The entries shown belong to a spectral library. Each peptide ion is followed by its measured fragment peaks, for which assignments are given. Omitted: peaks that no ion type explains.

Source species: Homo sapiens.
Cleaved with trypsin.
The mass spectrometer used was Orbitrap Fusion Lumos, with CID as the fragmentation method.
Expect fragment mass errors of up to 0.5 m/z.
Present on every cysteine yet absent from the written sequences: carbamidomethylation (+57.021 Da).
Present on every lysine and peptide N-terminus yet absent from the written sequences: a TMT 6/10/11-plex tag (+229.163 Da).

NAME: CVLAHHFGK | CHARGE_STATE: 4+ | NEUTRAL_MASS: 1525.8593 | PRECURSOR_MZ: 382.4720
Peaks
120.03/26(F immonium) 290.68/96(y3^2) 359.34/159(y4^2 or y1-17) 362.15/42(a1) 376.35/101(y1) 377.21/32(y1 iso1) 390.27/119(b1) 391.39/14(b1 iso1) 427.88/278(y5^2) 433.32/98(y2)
463.35/999(y6^2) 474.33/193(b6^2) 489.20/400(b2) 490.25/45(b2 iso1) 519.90/307(y7^2) 580.29/58(y3) 602.38/45(b3) 717.38/42(y4)
Chance of being right: 99%

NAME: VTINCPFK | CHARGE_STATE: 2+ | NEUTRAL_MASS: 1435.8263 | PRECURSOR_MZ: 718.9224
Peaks
301.25/208(a1) 329.19/315(b1) 376.24/225(y1) 412.28/52(b2-18) 430.30/319(b2) 515.38/94(a3) 523.31/69(y2) 525.29/101(b3-18) 543.36/280(b3) 620.42/839(y3)
621.39/78(y3 iso1) 629.41/34(a4) 640.41/52(b4-17) 657.40/326(b4) 710.20/724(prec-18^2) 763.33/61(y4-17) 780.45/366(y4) 781.47/47(y4 iso1) 817.43/389(b5) 818.58/42(b5 iso1)
877.41/77(y5-17) 894.47/711(y5) 895.57/62(y5 iso1) 1007.72/290(y6) 1061.71/200(b7) 1091.50/32(y7-17) 1108.80/999(y7)
Chance of being right: 99%

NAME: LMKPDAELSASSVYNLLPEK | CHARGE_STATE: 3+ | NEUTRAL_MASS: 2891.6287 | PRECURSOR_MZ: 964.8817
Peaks
376.29/70(y1) 505.31/16(y2) 522.41/141(b5^2) 602.36/659(y3) 603.42/81(y3 iso1) 622.43/40(b7^2) 679.03/40(b8^2) 715.43/252(y4) 722.52/39(b9^2) 748.99/45(b10-18^2)
758.08/71(b10^2) 801.53/110(b11^2) 828.55/57(y5) 829.73/16(y5 iso1) 831.61/41(b3) 836.13/181(b12-18^2) 845.18/140(b12^2) 885.60/357(b13-18^2) 894.70/157(b13^2) 942.59/100(y6)
943.72/35(y6 iso1) 976.31/58(b14^2) 1033.43/378(b15^2) 1043.72/38(b5) 1088.59/21(y7-17) 1089.89/795(b16^2) 1105.74/163(y7) 1106.80/45(y7 iso1) 1146.50/999(b17^2) 1204.86/25(y8)
1291.79/25(y9) 1850.04/17(y15)
Chance of being right: 99%

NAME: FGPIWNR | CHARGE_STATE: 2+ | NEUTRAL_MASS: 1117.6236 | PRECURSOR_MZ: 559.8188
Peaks
349.27/83(a1) 377.20/243(b1) 434.27/156(b2) 458.21/127(y3-17) 475.31/84(y3) 531.28/308(b3) 551.02/999(prec-18^2) 644.36/626(b4) 685.47/160(y5) 742.37/347(y6)
830.42/232(b5)
Chance of being right: 99%